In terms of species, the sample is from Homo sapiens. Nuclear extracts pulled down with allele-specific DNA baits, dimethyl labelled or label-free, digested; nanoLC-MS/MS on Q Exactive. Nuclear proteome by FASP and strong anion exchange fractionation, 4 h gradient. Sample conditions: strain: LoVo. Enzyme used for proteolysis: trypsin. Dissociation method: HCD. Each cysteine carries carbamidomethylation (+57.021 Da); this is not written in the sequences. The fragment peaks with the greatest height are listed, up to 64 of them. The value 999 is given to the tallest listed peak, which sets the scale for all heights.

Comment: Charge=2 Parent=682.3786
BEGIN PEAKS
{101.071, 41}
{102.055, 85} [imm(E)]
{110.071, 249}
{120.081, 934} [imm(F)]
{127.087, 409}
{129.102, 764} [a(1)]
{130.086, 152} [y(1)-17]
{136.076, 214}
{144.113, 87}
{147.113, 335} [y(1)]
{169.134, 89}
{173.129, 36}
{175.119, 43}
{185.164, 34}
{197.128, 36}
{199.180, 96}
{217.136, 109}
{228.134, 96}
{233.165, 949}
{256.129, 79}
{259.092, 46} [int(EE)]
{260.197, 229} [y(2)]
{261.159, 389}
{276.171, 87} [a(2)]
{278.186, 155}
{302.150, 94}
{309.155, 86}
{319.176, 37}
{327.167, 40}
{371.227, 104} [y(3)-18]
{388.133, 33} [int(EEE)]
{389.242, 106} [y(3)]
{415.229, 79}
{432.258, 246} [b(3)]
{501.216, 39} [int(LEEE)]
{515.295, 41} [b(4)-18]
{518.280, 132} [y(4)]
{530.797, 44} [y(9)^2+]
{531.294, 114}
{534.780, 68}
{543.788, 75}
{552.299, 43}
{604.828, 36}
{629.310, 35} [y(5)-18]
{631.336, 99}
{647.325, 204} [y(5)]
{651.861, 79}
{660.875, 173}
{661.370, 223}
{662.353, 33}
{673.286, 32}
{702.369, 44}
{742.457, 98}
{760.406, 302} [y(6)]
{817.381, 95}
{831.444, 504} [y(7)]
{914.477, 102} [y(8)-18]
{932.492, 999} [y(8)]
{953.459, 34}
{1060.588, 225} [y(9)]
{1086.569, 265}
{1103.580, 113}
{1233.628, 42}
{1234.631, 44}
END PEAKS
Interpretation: [+43.0058]-LFKTALEEEIK (very likely) or LFK[+43.0058]TALEEEIK (long shot)
The site of the modification is ambiguous.
Elemental formula: C62H102N14O20; Calculated mass: 1362.7395 Da; Error: +2.3 ppm; Intensity explained: 53%; Cleavages seen: 9 of 10; Organism: Homo sapiens; Order not shown by the fragments: L1-F2